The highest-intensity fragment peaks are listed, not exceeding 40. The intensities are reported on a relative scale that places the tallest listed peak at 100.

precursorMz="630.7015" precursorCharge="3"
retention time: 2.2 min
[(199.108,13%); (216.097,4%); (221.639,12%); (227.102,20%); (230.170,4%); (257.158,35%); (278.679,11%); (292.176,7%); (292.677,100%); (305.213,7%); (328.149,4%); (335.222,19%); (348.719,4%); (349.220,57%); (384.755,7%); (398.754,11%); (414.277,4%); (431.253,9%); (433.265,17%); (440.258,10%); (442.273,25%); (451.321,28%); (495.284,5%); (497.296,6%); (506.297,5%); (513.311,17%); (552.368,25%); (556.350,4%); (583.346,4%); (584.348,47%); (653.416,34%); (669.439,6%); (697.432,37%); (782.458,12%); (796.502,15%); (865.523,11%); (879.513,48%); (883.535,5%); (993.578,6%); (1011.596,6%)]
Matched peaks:
y1 +K(tmtpro): 451.321
y2 +T: 552.368
y3 +T: 653.416
y4 +E: 782.458
y5 +P: 879.513
y5 2+: 440.258
b1 +(tmtpro)-H: 442.273
b1 2+: 221.639
b2 +A: 513.311
b2 2+: 257.158
b3 +A: 584.348
b3 2+: 292.677
b4 +L: 697.432
b4 2+: 349.220
b5 +V: 796.502
b5 2+: 398.754
b6 +S: 883.535
b7 +Q: 1011.596
b7 2+: 506.297
y5-H2O 2+: 431.253
y6-H2O 2+: 495.284
b6-H2O: 865.523
b6-H2O 2+: 433.265
b7-H2O: 993.578
b7-H2O 2+: 497.296
a1: 414.277
a3: 556.350
a4: 669.439
internal PE-CO: 199.108
internal SQ: 216.097
internal PE: 227.102
internal PET: 328.149
whole tag: 305.213
Likeliest peptide: (tmtpro)-HAALVSQPETTK(tmtpro) - near certain, 99%
Modifications: a TMTpro tag on the N-terminus and a TMTpro tag on K12; Formula: C71[13C]14H142N18[15N]4O25; Calculated mass: 1889.0868 Da; Explained intensity: 92%; Backbone bonds with an ion: 11 of 11; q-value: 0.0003; From protein: Microtubule-associated protein 2 (MAP2, P11137); Residues: 194-205; Protein's organism: Homo sapiens; Precursor neutral mass: 1889.083 Da; Order not shown by the fragments: none

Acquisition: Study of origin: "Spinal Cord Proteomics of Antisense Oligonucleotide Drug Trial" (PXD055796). Organism: Homo sapiens. Experimental condition: run type: fraction series; material: spinal cord tissue; extract: high-pH reversed-phase peptide fraction; fraction: 87. Digest: trypsin. Mass spectrometer Orbitrap Astral, fragmentation HCD.